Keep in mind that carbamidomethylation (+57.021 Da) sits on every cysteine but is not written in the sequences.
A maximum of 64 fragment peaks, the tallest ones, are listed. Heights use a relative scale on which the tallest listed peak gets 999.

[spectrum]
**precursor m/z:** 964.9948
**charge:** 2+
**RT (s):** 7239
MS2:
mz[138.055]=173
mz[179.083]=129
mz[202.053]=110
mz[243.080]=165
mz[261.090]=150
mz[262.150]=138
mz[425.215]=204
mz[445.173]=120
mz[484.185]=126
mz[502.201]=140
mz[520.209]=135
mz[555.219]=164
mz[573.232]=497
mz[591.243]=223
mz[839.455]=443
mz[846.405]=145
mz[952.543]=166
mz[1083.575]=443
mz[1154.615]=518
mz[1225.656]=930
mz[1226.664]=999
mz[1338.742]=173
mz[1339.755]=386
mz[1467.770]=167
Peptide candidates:
1) [+42.0106]-AM[+15.9949]TTGAIAAMLSTILYSR (moderate, 80%)
2) anything else (very weak, 20%)
Observed mass: 1927.975 Da
Fragment annotation: 243.080 b2-H2O | 261.090 b2 | 262.150 y2 | 425.215 y3 | 445.173 b4-H2O | 502.201 b5-H2O | 520.209 b5 | 573.232 b6-H2O | 591.243 b6 | 839.455 y7 | 846.405 b9 | 952.543 y8 | 1083.575 y9 | 1154.615 y10 | 1225.656 y11 | 1226.664 y11 13C | 1338.742 y12

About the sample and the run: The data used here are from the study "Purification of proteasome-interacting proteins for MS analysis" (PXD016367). Taxon: Homo sapiens. Sample conditions: strain: HCT116; material: cells; genotype: PSMD6-EGFP-3xFLAG knock-in (homozygous); treatment: formaldehyde cross-linking 0.2%; extract: anti-FLAG pull-down, FLAG peptide elution. The protease here was trypsin. Note that the data were acquired on Q Exactive with HCD fragmentation.